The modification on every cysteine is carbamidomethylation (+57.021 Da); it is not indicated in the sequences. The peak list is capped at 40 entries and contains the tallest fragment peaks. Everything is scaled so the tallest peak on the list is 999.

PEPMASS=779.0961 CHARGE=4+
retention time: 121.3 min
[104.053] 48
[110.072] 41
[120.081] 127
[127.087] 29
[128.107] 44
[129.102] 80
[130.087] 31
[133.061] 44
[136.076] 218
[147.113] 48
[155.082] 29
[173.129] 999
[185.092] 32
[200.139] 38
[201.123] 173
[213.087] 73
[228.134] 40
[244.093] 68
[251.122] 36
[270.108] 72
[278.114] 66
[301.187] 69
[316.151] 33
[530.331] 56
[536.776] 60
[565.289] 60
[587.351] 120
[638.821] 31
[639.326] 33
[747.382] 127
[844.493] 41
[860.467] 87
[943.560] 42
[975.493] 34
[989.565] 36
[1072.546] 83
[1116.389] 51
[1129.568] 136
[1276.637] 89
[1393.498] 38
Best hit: SLDQTDMHGDSEYNIMFGPDICGPGTKK (90%)
Mods: only the fixed ones | Elemental formula: C131H201N35O47S3 | Mass error: -0.7 ppm | Matched intensity: 89% | Organism: Homo sapiens | Observed mass: 3112.355 Da | Residues the ladder does not order: S1-L2, Q4-M16, P24-K27
Peak identities: y1 = 147.11 | y5 = 530.33 | y6 = 587.35 | y7 = 747.38 | y8 = 860.47 | y9 = 975.49 | y10 = 1072.55 | y10^2 = 536.78 | y11 = 1129.57 | y11^2 = 565.29 | y12 = 1276.64 | y12^2 = 638.82 | b2 = 201.12 | b3 = 316.15 | y1-H2O = 129.10 | y1-NH3 = 130.09 | a2 = 173.13 | internal GP-CO = 127.09 | internal GP = 155.08 | internal PD-CO = 185.09 | internal NI-CO = 200.14 | internal PD = 213.09 | internal NI = 228.13 | internal DQ = 244.09 | internal GPD = 270.11 | internal YN = 278.11 | imm. M = 104.05 | imm. H = 110.07 | imm. F = 120.08 | imm. Y = 136.08 | y12^2 13C = 639.33

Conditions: The specimen is from Homo sapiens. Conditions of this sample: strain: HUVEC (primary human umbilical vein endothelial cells); material: endothelial cells; extract: cytoplasmic protein fraction; treatment: untreated control; method: Q Exactive, data-dependent acquisition, label-free. Peptide fragmentation: HCD.